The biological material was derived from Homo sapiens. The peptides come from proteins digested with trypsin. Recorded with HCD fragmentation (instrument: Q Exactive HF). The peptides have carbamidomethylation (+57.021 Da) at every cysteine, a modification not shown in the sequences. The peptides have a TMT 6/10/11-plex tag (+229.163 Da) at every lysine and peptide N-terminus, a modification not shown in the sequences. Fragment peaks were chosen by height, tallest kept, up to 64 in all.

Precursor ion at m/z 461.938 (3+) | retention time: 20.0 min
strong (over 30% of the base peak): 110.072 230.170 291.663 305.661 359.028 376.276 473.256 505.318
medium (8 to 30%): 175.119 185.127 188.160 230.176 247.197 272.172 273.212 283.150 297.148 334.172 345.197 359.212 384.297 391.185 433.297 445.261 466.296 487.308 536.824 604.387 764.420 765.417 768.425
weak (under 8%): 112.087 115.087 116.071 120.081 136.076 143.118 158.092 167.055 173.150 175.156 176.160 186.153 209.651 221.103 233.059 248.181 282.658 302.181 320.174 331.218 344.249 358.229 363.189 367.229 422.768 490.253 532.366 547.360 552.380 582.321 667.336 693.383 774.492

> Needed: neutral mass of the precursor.
Evaluating 3 × (m/z − 1.00728) gives 1382.792 Da.

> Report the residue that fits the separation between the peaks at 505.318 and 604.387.
The spacing of 99.069 matches valine (V), whose residue mass is 99.068.

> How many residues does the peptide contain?
The peptide is 8 residues long.

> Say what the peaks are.
376.276 → y1 +K
505.318 → y2 +E
604.387 → y3 +V
774.492 → y5 +GL
359.212 → b1 +E
473.256 → b2 +N
305.661 → b3^2 +H
667.336 → b4 +G
334.172 → b4^2
487.308 → y2-H2O
297.148 → b3-NH3^2
331.218 → a1
445.261 → a2
582.321 → a3
110.072 → imm H
230.170 → whole tag

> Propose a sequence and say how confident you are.
ENHGLVEK, 99%

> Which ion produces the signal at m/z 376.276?
m/z 376.276 is due to y1, that is, the last residue (K), charge 1+.

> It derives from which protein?
Unconventional myosin-Vc (MYO5C, Q9NQX4), residues 904 to 911.